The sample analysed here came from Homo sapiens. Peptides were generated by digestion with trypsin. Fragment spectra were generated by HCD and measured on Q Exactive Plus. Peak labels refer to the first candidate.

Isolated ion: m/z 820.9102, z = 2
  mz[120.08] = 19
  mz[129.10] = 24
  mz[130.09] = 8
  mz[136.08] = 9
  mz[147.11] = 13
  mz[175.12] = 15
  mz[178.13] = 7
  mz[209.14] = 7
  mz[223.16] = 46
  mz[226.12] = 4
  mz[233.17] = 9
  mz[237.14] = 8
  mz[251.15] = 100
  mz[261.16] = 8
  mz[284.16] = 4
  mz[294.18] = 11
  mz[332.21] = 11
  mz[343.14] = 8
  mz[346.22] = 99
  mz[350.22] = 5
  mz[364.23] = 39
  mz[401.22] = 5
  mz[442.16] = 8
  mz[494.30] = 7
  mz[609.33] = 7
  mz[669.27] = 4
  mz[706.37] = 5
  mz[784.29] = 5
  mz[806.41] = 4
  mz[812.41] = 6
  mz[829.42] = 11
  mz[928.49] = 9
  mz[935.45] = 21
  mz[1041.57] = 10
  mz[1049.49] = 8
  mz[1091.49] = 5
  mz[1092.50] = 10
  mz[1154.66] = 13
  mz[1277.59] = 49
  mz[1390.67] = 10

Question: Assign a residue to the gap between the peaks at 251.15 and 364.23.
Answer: Here the gap is 113.08, a match for leucine or isoleucine (L/I) with its residue mass of 113.08.

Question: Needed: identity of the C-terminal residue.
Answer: Lysine (K)

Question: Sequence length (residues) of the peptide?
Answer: Its length is 14 residues.

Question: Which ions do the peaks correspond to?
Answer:
- 120.08: imm(F)
- 129.10: y1-H2O
- 130.09: y1-NH3
- 147.11: y1
- 223.16: a2
- 233.17: internal LF-CO
- 251.15: b2
- 261.16: internal LF
- 294.18: y2
- 343.14: internal PMN
- 346.22: b3-H2O
- 364.23: b3
- 442.16: internal PNDD
- 494.30: y4
- 609.33: y5
- 669.27: internal PMNPND
- 706.37: b6
- 935.45: y8
- 1049.49: y9
- 1277.59: y11
- 1390.67: y12

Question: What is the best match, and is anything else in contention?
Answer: HLIPMNPNDDSLFK
Reliability: 0.99

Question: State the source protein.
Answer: Plastin-1 (PLS1, Q14651), residues 144 to 157.